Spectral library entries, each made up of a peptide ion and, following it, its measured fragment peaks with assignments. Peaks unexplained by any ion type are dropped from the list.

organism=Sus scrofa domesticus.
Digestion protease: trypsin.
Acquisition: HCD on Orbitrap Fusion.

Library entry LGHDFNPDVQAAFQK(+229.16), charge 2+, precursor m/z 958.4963
pic 110.071 intensité 100 <H immonium>
pic 195.087 intensité 23 <internal GH>
pic 213.087 intensité 11 <internal PD>
pic 230.170 intensité 79 <intact tag>
pic 253.093 intensité 66 <internal HD>
pic 290.161 intensité 15 <b3-H2O>
pic 308.171 intensité 55 <b3>
pic 310.114 intensité 47 <internal GHD>
pic 376.275 intensité 67 <y1>
pic 405.188 intensité 18 <b4-H2O>
pic 423.198 intensité 81 <b4>
pic 457.182 intensité 12 <internal GHDF>
pic 504.334 intensité 47 <y2>
pic 514.204 intensité 23 <internal HDFN>
pic 542.272 intensité 27 <a5>
pic 570.267 intensité 43 <b5>
pic 651.402 intensité 60 <y3>
pic 656.315 intensité 14 <a6>
pic 667.283 intensité 25 <b6-NH3>
pic 684.309 intensité 46 <b6>
pic 722.439 intensité 58 <y4>
pic 793.476 intensité 71 <y5>
pic 904.510 intensité 21 <y6-NH3>
pic 921.534 intensité 46 <y6>
pic 1020.602 intensité 41 <y7>
pic 1135.627 intensité 12 <y8>
pic 1232.681 intensité 93 <y9>
Assignment confidence: 99%

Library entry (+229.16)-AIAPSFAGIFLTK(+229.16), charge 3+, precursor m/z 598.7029
pic 120.080 intensité 100 <F immonium>
pic 230.170 intensité 40 <intact tag>
pic 276.133 intensité 4 <internal FAG>
pic 301.207 intensité 13 <b1>
pic 376.275 intensité 67 <y1>
pic 414.291 intensité 27 <b2>
pic 477.323 intensité 86 <y2>
pic 485.328 intensité 58 <b3>
pic 572.397 intensité 13 <y3-H2O>
pic 590.407 intensité 39 <y3>
pic 651.401 intensité 41 <b5-H2O>
pic 669.412 intensité 43 <b5>
pic 737.475 intensité 42 <y4>
pic 788.484 intensité 9 <a6>
pic 798.469 intensité 6 <b6-H2O>
pic 816.481 intensité 20 <b6>
pic 887.516 intensité 16 <b7>
pic 907.580 intensité 5 <y6>
pic 944.538 intensité 87 <b8>
pic 1057.623 intensité 5 <b9>
Assignment confidence: 99%

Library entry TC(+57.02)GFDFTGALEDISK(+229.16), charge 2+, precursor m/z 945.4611
pic 120.081 intensité 46 <F immonium>
pic 133.043 intensité 8 <C(cam) immonium>
pic 218.059 intensité 17 <internal C(+57.02)G>
pic 230.170 intensité 100 <intact tag>
pic 262.085 intensité 38 <b2>
pic 263.103 intensité 7 <internal FD>
pic 319.107 intensité 22 <b3>
pic 320.125 intensité 10 <internal GFD>
pic 365.128 intensité 16 <internal C(+57.02)GF>
pic 376.276 intensité 77 <y1>
pic 463.308 intensité 58 <y2>
pic 480.155 intensité 17 <internal C(+57.02)GFD>
pic 576.392 intensité 49 <y3>
pic 581.202 intensité 8 <b5>
pic 691.419 intensité 37 <y4>
pic 802.444 intensité 7 <y5-H2O>
pic 820.461 intensité 47 <y5>
pic 933.544 intensité 40 <y6>
pic 1004.580 intensité 17 <y7>
pic 1061.605 intensité 52 <y8>
pic 1162.651 intensité 26 <y9>
pic 1309.721 intensité 8 <y10>
Assignment confidence: 99%

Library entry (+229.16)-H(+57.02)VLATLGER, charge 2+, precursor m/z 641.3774
pic 102.055 intensité 13 <E immonium>
pic 110.071 intensité 11 <H immonium>
pic 158.092 intensité 8 <y1-NH3>
pic 175.119 intensité 34 <y1>
pic 230.170 intensité 100 <intact tag>
pic 344.157 intensité 7 <y3-NH3>
pic 354.224 intensité 7 <b4++>
pic 395.742 intensité 7 <b5-H2O++>
pic 396.255 intensité 14 <a1>
pic 424.250 intensité 27 <b1>
pic 523.319 intensité 19 <b2>
pic 636.403 intensité 10 <b3>
pic 646.352 intensité 8 <y6>
pic 707.439 intensité 8 <b4>
pic 759.435 intensité 25 <y7>
pic 790.475 intensité 6 <b5-H2O>
pic 808.486 intensité 9 <b5>
pic 858.503 intensité 32 <y8>
Assignment confidence: 90%